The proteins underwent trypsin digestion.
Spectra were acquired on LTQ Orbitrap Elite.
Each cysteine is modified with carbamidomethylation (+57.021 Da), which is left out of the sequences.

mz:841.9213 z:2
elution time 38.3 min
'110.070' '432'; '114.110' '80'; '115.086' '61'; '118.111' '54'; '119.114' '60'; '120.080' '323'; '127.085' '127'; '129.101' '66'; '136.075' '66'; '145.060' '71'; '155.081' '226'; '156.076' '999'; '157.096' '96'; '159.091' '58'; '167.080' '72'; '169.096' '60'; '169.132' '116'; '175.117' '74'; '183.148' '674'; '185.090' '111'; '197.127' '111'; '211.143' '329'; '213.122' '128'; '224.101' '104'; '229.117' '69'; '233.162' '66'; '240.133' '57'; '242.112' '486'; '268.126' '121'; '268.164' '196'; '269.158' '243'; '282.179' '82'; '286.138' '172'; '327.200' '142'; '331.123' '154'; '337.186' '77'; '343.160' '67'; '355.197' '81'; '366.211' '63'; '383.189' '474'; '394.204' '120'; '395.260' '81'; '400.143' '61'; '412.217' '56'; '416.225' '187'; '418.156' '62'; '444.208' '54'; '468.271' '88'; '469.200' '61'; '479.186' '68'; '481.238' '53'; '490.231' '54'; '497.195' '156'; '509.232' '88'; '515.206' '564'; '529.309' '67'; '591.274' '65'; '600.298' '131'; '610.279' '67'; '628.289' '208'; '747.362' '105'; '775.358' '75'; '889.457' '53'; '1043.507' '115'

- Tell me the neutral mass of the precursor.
  Result 1681.828 Da; calc: (m/z − 1.00728) × 2.

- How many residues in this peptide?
  17 residues long.

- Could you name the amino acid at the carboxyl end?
  H (histidine).

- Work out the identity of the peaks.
  110.07 imm(H), 120.08 imm(F), 145.06 b2, 156.08 y1, 224.10 b3-H2O, 242.11 b3, 268.16 int GPL, 269.16 y2, 286.14 int LGD, 327.20 a4, 331.12 int TGGD, 337.19 b4-H2O, 343.16 int PSTG, 355.20 b4, 383.19 int PLGD, 394.20 b5-H2O, 412.22 b5, 416.23 y3, 509.23 b6-H2O, 515.21 int PSTGGD, 529.31 y4, 1043.51 y10

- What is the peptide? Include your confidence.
  SGPLGDLPSTGGDIFIH
Estimated probability: 0.99